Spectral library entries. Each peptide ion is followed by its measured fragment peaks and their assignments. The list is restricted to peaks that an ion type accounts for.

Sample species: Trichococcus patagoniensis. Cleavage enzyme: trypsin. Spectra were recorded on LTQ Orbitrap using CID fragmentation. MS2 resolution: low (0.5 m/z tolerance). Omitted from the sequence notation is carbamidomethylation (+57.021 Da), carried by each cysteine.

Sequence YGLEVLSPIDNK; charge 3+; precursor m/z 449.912
220.97 8 b2
293.57 71 y5^2
337.07 66 y6^2
381.38 83 b7^2
384.53 13 y7-H2O^2
393.57 8 y7^2
430.01 7 b8^2
489.15 9 y4
535.14 34 b10-H2O^2
561.97 55 b5
583.67 30 y11-H2O^2
586.19 91 y5
673.20 34 y6
674.16 8 y6 iso1
674.95 100 b6
762.05 56 b7
Assignment confidence: 0.98

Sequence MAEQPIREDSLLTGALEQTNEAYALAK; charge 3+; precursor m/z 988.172
797.94 23 b15-H2O^2
806.96 44 b15^2
863.58 55 b16^2
946.96 50 y18^2
1042.46 33 b19^2
1108.34 20 y10
1164.18 23 b21^2
1190.71 17 b22-H2O^2
1237.73 51 y11
1280.96 72 b23^2
1316.43 100 y24^2 or b24^2
1371.72 15 y25-H2O^2
1373.28 16 b25^2
1421.71 35 y13
1523.69 30 b14-H2O
Assignment confidence: 0.99

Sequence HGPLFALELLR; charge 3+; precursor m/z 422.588
273.89 20 b3-H2O
312.02 47 b6^2
322.26 55 y5^2
368.41 96 b7^2
401.05 51 y3
433.03 100 b8^2
530.23 88 y4
534.12 18 b5-H2O
552.24 54 b5
643.32 81 y5
865.25 31 b8
Assignment confidence: 0.99

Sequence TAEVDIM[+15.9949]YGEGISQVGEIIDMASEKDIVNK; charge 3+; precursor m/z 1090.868
629.21 5 b6
932.66 6 y8
988.30 20 y18^2
990.68 12 y27^3
1033.62 13 y28^3
1073.56 42 y20^2
1107.40 3 b10-H2O
1166.66 54 y22^2
1248.20 71 y23^2
1295.35 11 b12
1321.68 100 y24^2
1378.40 27 y25^2
1426.68 8 y26-H2O^2
1435.51 57 y26^2
1485.17 21 y27^2
1549.91 4 y28^2
1609.63 4 b15
Assignment confidence: 0.99

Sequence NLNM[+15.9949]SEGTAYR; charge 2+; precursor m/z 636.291
200.07 5 a2
227.77 9 b2
325.08 7 b3-NH3
338.20 9 y2
409.12 9 y3
489.06 15 b4
513.73 13 y9-H2O^2
522.61 59 y9^2
567.39 15 y5
579.16 17 y10^2
627.17 49 precursor-H2O^2
687.27 5 b6-H2O
696.31 5 y6
705.01 10 b6
783.49 18 y7
930.24 40 y8
934.24 8 b9
1044.41 100 y9
1079.30 6 b10-H2O
1097.24 5 b10
Assignment confidence: 0.99

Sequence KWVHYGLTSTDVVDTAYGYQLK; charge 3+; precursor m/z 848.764
536.56 9 b9^2
551.03 12 y4 or b4
635.82 10 b11-H2O^2
644.80 13 b11^2
694.39 100 b12^2
743.81 63 b13^2
771.25 55 y6 or b6
801.28 44 b14^2
830.81 14 y15^2
842.21 14 y7
887.44 75 y16^2 or b16^2
959.94 6 b17-H2O^2
968.95 72 b17^2
997.35 25 y18^2 or b18^2
1040.30 15 y9-H2O
1058.34 30 y9
1069.83 7 b19-H2O^2
1143.25 43 b20^2
1157.41 48 y10
1199.26 42 b21^2
Assignment confidence: 0.99